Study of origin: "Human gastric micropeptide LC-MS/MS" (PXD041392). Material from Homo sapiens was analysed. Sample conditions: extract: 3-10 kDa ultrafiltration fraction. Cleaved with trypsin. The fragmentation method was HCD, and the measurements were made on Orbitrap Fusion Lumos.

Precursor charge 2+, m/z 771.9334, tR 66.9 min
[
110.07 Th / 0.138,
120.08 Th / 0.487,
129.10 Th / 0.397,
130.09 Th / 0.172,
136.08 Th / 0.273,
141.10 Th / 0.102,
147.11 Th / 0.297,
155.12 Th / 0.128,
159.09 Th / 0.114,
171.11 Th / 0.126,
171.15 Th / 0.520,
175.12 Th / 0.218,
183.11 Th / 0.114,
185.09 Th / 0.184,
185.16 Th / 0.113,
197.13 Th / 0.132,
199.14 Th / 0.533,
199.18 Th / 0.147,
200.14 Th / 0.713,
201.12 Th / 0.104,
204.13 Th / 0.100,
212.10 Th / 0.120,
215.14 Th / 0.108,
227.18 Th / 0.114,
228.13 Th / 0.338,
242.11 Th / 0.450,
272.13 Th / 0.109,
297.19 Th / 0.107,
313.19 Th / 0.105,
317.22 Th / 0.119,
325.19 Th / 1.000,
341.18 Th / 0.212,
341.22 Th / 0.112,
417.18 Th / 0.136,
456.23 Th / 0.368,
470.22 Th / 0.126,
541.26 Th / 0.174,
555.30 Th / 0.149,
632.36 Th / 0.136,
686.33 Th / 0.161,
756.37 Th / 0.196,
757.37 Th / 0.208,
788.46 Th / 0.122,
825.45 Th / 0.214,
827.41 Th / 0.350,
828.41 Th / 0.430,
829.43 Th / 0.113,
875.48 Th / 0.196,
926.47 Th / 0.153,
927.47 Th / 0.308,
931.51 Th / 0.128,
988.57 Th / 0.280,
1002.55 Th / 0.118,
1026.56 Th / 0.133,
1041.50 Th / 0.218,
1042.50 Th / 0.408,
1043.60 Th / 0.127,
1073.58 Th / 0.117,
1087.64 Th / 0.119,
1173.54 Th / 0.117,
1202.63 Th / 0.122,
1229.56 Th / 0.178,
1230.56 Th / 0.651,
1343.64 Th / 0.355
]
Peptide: (+26.02)-LGQMVLSGVDTVLGK
Match probability: 90%
Calculated mass: 1541.8487 Da | Precursor error: +2.3 ppm | Bond coverage: 10 of 14 | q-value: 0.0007 | Species: Homo sapiens | Residues the ladder does not order: L1-G2, G8-V9, D10-V12
Peak identities: 147.11 = y1 | 204.13 = y2 | 317.22 = y3 | 632.36 = y6 | 788.46 = y8 | 875.48 = y9 | 988.57 = y10 | 1087.64 = y11 | 197.13 = b2 | 325.19 = b3 | 456.23 = b4 | 555.30 = b5 | 129.10 = y1-H2O | 130.09 = y1-NH3 | 297.19 = a3